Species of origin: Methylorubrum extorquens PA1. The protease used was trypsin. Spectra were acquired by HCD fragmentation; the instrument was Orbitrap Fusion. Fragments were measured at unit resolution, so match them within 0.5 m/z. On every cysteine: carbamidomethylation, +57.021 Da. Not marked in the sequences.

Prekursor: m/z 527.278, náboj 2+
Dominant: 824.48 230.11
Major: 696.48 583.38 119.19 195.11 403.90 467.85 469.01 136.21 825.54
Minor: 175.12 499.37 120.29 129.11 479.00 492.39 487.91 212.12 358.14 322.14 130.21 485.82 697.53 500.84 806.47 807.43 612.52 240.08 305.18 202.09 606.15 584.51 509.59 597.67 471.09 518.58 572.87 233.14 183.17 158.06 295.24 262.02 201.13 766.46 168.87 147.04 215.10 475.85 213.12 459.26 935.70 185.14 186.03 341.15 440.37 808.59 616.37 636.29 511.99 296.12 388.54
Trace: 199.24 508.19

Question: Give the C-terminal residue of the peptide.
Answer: Arginine (R).

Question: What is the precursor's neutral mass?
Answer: 1052.541 Da, the result of (m/z minus 1.00728) times 2.

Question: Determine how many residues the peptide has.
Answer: Length: 8 residues.

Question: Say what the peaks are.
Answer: 175.12 -> y1, 322.14 -> y2, 583.38 -> y4, 696.48 -> y5, 824.48 -> y6, 230.11 -> b2, 358.14 -> b3, 158.06 -> y1-NH3, 305.18 -> y2-NH3, 806.47 -> y6-H2O, 212.12 -> b2-H2O, 341.15 -> b3-NH3, 202.09 -> a2, 584.51 -> y4 13C, 697.53 -> y5 13C, 825.54 -> y6 13C

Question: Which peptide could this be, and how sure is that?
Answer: TQQLNFFR
Reliability: 99%